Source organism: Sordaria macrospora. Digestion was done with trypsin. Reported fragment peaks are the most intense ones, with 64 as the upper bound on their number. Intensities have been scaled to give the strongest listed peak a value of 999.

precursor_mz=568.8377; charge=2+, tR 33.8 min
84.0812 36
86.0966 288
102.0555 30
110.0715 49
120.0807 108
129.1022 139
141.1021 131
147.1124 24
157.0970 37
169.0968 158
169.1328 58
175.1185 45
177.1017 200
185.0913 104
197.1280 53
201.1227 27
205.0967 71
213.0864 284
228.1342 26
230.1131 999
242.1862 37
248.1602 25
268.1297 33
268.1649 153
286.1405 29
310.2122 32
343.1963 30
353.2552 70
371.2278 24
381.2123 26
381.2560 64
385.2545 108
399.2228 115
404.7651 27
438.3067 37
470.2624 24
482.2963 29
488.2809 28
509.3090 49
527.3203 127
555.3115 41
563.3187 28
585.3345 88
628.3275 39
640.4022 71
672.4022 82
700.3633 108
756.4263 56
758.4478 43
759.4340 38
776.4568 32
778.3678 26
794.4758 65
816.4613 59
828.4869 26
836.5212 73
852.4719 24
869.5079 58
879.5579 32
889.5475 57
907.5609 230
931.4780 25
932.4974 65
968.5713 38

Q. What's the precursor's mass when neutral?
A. Evaluating 2 × (m/z − 1.00728) gives 1135.661 Da.

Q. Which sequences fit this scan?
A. APVIKPSTLPN (almost certain)

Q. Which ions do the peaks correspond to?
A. 230.1131 = y2; 343.1963 = y3; 628.3275 = y6; 756.4263 = y7; 869.5079 = y8; 968.5713 = y9; 169.0968 = b2; 268.1649 = b3; 794.4758 = b8; 907.5609 = b9; 213.0864 = y2-NH3; 852.4719 = y8-NH3; 776.4568 = b8-H2O; 889.5475 = b9-H2O; 141.1021 = a2; 157.0970 = internal PS-CO; 169.1328 = internal PV-CO; 185.0913 = internal PS; 197.1280 = internal PV; 242.1862 = internal IK; 268.1297 = internal PST-H2O; 286.1405 = internal PST; 310.2122 = internal PVI; 399.2228 = internal PSTL; 438.3067 = internal PVIK; 84.0812 = K-NH3 immonium; 86.0966 = L/I immonium

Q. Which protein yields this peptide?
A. ATP citrate synthase (acl2, A0A8S8ZNP2), residues 22 to 32.